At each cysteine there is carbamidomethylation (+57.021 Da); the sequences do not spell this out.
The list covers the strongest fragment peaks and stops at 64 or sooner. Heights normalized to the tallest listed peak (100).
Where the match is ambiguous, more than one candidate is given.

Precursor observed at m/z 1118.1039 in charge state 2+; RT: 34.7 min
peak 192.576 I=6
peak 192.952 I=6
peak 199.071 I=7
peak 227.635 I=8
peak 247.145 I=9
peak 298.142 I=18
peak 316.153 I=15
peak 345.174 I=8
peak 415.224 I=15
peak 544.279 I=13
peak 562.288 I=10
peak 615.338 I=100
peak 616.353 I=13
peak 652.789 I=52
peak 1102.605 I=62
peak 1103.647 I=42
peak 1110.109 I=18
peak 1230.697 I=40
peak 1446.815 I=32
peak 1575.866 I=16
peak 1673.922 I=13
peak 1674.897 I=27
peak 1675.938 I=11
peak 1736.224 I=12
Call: ESVVFVQTDKPVYKPGQSVK (90%)
Mods: none
Formula: C102H163N25O31
Calculated mass: 2234.1947 Da
Error: -0.6 ppm
Bonds covered: 7 of 19
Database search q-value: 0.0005
Residues the ladder does not order: E1-V3, V6-Q7, T8-D9, P11-K14, P15-K20
Assigned peaks:
- y6, 615.34
- y10, 1102.61
- y11, 1230.70
- y13, 1446.82
- b3-H2O, 298.14
- b3, 316.15
- b4, 415.22
- y15, 1673.92
- b5-H2O, 544.28
- b5, 562.29
- VF internal, 247.15
- b2-H2O, 199.07

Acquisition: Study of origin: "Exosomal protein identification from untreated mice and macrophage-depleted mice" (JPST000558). The sample material stems from Mus musculus. Recorded for this sample: material: plasma-derived exosomes; treatment: untreated. Proteins were subjected to digestion with trypsin. Mass spectrometer used: Q Exactive.